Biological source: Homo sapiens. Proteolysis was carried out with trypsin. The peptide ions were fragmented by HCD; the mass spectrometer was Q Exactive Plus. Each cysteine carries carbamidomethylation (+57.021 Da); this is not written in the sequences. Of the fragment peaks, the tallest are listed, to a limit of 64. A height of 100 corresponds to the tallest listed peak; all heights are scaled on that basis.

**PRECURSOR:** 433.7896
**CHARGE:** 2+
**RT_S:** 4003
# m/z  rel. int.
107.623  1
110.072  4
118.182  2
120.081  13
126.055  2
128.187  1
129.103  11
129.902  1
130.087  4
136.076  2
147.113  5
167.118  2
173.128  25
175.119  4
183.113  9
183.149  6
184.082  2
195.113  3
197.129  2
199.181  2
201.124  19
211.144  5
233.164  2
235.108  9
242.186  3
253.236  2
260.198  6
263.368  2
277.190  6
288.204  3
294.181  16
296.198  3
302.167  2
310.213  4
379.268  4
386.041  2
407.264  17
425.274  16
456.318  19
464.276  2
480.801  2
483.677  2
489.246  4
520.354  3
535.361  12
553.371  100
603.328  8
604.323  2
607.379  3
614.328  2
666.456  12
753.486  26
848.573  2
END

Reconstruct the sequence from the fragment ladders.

The precursor m/z of 433.7896 at charge 2+ translates to a neutral mass of 865.565 Da.

Reading from the C-terminal end, the y series starts at water plus a proton (19.018):
y1 147.113: +128.095 = K
y2 260.198: +113.085 = L/I
y4 456.318: +196.120 = a gap, perhaps P + V
y5 553.371: +97.053 = P
y6 666.456: +113.085 = L/I
y7 753.486: +87.030 = S
Delta mass, final y ion to intact peptide (MH+): 113.09 = L/I

Beginning at a proton (1.007), read the b ions from the N-terminus:
b2 201.124: +200.117 = a gap, perhaps L/I + S, or T + V
b ion 607.379: +406.255 = an open gap
Final b -> MH+ less water: 241.18 = a gap, perhaps K + L/I

Sequence with mass gaps: LSLP[196.120]LK. L is written for L/I.

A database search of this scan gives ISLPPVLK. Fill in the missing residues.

- PV: calculated 196.121, observed 196.120
Its calculated mass is 865.564 Da, and the precursor gives 865.565.

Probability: 0.99
Marked peaks: y1-H2O (129.10) | y1-NH3 (130.09) | y1 (147.11) | int PP-CO (167.12) | a2 (173.13) | b2-H2O (183.11) | int LP-CO (183.15) | int PP (195.11) | int PV (197.13) | b2 (201.12) | int LP (211.14) | y2-H2O (242.19) | y2 (260.20) | y5++ (277.19) | int PPV (294.18) | b3-H2O (296.20) | int PVL (310.21) | int LPPV (407.26) | precursor-NH3++ (425.27) | y4 (456.32) | y5 (553.37) | b6 (607.38) | y6 (666.46) | y7 (753.49)